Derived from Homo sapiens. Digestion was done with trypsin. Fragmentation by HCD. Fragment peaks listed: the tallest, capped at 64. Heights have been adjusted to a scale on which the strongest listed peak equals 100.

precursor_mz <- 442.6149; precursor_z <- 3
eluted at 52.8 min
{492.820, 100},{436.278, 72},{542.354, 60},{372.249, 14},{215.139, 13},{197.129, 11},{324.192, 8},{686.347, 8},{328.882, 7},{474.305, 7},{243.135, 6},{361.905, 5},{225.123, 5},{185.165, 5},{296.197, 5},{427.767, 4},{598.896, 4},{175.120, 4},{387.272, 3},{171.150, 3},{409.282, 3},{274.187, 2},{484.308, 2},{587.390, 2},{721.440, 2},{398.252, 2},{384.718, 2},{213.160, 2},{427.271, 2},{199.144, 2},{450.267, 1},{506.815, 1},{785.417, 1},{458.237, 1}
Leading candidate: ELVIQRLSLVR
Est. probability: 0.99
Mods: none
Formula: C59H108N18O16
Monoisotopic mass: 1324.8191 Da
Intensity explained: 90%
Assignments: 492.82: y8²⁺, 436.28: y7²⁺, 542.35: y9²⁺, 372.25: y6²⁺, 215.14: a2, 324.19: b3-H2O, 328.88: y8³⁺, 474.31: y4, 243.14: b2, 361.91: y9³⁺, 225.12: b2-H2O, 185.17: internal LV-CO, 427.77: y7-NH3²⁺, 598.90: y10²⁺, 175.12: y1, 387.27: y3, 274.19: y2, 484.31: y8-NH3²⁺, 587.39: y5, 721.44: b6-H2O, 398.25: internal IQR, 213.16: internal LV, 427.27: y7-H2O²⁺